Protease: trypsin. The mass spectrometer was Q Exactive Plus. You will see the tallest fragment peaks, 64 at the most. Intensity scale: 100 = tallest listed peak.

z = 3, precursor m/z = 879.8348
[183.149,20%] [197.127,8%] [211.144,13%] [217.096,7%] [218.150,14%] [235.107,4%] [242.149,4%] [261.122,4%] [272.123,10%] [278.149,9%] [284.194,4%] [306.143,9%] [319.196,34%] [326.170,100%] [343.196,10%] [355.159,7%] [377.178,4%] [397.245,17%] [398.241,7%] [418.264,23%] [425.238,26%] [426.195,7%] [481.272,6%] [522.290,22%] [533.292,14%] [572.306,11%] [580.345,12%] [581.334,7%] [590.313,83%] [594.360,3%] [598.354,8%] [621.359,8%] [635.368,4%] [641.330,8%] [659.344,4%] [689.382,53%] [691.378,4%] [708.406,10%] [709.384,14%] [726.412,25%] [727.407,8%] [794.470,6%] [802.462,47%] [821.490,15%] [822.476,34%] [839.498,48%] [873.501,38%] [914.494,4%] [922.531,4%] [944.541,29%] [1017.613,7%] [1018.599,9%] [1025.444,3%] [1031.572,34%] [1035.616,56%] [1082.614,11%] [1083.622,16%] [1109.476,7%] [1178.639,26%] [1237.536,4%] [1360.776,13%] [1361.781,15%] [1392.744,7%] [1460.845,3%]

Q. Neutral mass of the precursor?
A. 2636.483 Da, found by subtracting 1.00728 from the m/z and multiplying the difference by 3.

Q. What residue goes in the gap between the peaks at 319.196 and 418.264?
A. The step is 99.068; valine (V) has residue mass 99.068 and matches it.

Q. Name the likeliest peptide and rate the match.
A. {"LGLNTVQIPVPLDVFSAALVGDVTAK": 0.99}

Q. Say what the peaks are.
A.
183.149 int IP-CO
197.127 int PV
211.144 int IP
217.096 int FS-H2O
218.150 y2
235.107 int FS
242.149 int QI
272.123 int VGD
284.194 b3
306.143 int FSA
319.196 y3
326.170 int PLD
343.196 int SAAL
377.178 int FSAA
398.241 b4
418.264 y4
425.238 int VPLD
481.272 b5-H2O
522.290 int PVPLD
533.292 y5
572.306 y6-H2O
580.345 b6-H2O
581.334 b6-NH3
590.313 y6
598.354 b6
621.359 int PVPLDV
689.382 y7
708.406 b7-H2O
709.384 b7-NH3
726.412 b7
802.462 y8
821.490 b8-H2O
822.476 b8-NH3
839.498 b8
873.501 y9
944.541 y10
1017.613 b10-H2O
1018.599 b10-NH3
1031.572 y11
1035.616 b10
1178.639 y12
1360.776 b13
1361.781 b13 iso1
1392.744 y14